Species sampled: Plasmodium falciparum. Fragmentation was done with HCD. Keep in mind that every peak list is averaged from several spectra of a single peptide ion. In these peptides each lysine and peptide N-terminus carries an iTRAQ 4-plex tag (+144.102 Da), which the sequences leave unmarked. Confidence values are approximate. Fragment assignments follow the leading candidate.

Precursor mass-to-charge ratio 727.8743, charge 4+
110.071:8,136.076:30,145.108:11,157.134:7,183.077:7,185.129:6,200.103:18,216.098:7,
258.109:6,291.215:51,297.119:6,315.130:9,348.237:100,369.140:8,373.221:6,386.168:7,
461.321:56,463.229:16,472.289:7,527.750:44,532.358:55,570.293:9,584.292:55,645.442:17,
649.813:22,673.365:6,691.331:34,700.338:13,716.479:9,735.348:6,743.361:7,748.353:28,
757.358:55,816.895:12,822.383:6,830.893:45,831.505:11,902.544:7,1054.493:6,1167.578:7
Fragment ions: {"110.071": "H immonium", "145.108": "tag ion", "157.134": "int. AL-CO", "185.129": "int. AL", "200.103": "int. AQ", "216.098": "int. TN", "258.109": "int. ADA", "291.215": "y1", "315.130": "int. QAD", "348.237": "y2", "373.221": "b2", "386.168": "int. AQAD", "461.321": "y3", "463.229": "b7++", "472.289": "b3", "527.750": "b8++", "532.358": "y4", "584.292": "b9++", "645.442": "y5", "649.813": "b10++", "673.365": "b5", "691.331": "b11-H2O++", "700.338": "b11++", "716.479": "y6", "748.353": "b12-H2O++", "757.358": "b12++", "822.383": "b13-NH3++", "830.893": "b13++", "831.505": "y7", "902.544": "y8", "1054.493": "b8", "1167.578": "b9"}
Sequence: EVVSNHDELMTNFFAQADALAIGK
Posterior probability: 99%
PTMs: only the fixed ones | Formula: C123[13C]6H202N32[15N]2O40S | Intensity explained: 90% | Cleavages seen: 18 of 23 | Stretches of unproven order: E1-V2, S4-N5, H6-D7, F14-Q16